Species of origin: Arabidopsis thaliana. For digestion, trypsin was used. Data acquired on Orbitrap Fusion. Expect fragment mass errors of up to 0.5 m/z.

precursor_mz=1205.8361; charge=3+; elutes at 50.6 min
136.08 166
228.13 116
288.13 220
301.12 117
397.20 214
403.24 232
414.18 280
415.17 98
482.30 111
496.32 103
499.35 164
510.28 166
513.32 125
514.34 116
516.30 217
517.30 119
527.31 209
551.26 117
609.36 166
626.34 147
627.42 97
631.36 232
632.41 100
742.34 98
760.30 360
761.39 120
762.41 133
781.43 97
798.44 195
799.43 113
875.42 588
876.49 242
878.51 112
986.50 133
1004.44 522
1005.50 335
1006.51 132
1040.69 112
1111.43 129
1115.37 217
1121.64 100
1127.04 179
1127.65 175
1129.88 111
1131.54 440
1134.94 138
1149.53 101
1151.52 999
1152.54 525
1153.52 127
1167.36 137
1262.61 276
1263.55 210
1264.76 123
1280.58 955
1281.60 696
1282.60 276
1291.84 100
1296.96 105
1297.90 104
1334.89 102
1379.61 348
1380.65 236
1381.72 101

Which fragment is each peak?
288.13 y2+ +RI, 403.24 y3+ +D, 516.30 y4+ +I, 631.36 y5+ +D, 760.30 y6+ +E, 875.42 y7+ +D, 1004.44 y8+ +E, 1151.52 y9+ +F, 1280.58 y10+ +E, 1379.61 y11+ +V, 228.13 b2+ +LN, 414.18 b4+ +EG, 527.31 b5+ +I, 626.34 b6+ +V, 798.44 b8+ +GD, 742.34 y6-H2O+, 397.20 b4-NH3+, 510.28 b5-NH3+, 609.36 b6-NH3+, 781.43 b8-NH3+, 499.35 y4-NH3+ or a5+, 136.08 Imm-Y, 415.17 b4+ iso1, 632.41 y5+ iso1, 761.39 y6+ iso1, 799.43 b8+ iso1, 876.49 y7+ iso1, 1005.50 y8+ iso1, 1152.54 y9+ iso1, 1281.60 y10+ iso1, 1380.65 y11+ iso1

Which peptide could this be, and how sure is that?
LNEGIVGDLEDDDDNNDDDYVEFEDEDIDRI [high]